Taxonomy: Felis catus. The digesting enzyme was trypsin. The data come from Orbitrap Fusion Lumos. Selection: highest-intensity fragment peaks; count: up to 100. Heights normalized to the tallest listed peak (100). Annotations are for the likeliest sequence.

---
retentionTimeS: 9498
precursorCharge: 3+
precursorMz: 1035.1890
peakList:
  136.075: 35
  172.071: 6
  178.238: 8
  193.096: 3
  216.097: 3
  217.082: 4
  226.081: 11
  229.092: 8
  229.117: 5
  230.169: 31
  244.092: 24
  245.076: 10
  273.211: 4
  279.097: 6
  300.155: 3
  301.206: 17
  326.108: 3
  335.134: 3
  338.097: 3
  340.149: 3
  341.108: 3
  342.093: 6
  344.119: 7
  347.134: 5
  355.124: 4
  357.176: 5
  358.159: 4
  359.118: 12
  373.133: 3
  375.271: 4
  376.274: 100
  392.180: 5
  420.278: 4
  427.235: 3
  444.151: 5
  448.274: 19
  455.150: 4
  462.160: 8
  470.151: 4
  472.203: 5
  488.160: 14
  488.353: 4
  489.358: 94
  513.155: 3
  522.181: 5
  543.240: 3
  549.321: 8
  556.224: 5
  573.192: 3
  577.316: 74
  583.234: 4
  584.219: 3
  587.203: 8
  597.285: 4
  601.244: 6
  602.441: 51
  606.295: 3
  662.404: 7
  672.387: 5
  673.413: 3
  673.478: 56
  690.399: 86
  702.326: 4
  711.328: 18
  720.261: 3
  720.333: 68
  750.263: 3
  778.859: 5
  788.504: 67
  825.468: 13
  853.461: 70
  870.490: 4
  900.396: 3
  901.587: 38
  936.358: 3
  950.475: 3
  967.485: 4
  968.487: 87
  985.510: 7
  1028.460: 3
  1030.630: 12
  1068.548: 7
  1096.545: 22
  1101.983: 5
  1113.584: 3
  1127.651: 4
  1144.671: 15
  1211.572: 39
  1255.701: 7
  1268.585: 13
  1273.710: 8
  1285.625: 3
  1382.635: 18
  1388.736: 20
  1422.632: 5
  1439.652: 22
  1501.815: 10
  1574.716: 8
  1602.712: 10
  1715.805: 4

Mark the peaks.
376.274 y1 | 489.358 y2 | 602.441 y3 | 673.478 y4 | 788.504 y5 | 901.587 y6 | 1030.630 y7 | 1144.671 y8 | 1273.710 y9 | 1388.736 y10 | 1501.815 y11 | 301.206 b1 | 448.274 b2 | 577.316 b3 | 690.399 b4 | 853.461 b5 | 968.487 b6 | 1096.545 b7 | 1211.572 b8 | 1268.585 b9 | 1382.635 b10 | 1439.652 b11 | 1602.712 b12 | 1715.805 b13 | 1127.651 y8-NH3 | 1255.701 y9-H2O | 672.387 b4-H2O | 950.475 b6-H2O | 1422.632 b11-NH3 | 273.211 a1 | 420.278 a2 | 549.321 a3 | 662.404 a4 | 825.468 a5 | 1068.548 a7 | 1574.716 a12 | 172.071 int GN | 216.097 int DQ-CO | 217.082 int DE-CO | 229.092 int GNG | 229.117 int ID | 244.092 int DQ | 245.076 int DE | 279.097 int YD | 300.155 int LDA | 335.134 int NGY | 340.149 int IDE-H2O | 344.119 int DGNG | 355.124 int ENE-H2O | 357.176 int NEL | 358.159 int IDE | 359.118 int DQD | 373.133 int ENE | 392.180 int LYD | 472.203 int IDEN | 488.160 int DENE | 522.181 int YDQD | 136.075 immonium Y | 230.169 cleaved tag

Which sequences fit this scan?
[+229.1629]-AFELYDQDGNGYIDENELDALLK[+229.1629]
Reliability: 0.99

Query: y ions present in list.
y1, y2, y3, y4, y5, y6, y7, y8, y9, y10 and y11.

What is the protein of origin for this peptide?
Calbindin (CALB1, A0ABI7YP69), residues 204 to 226.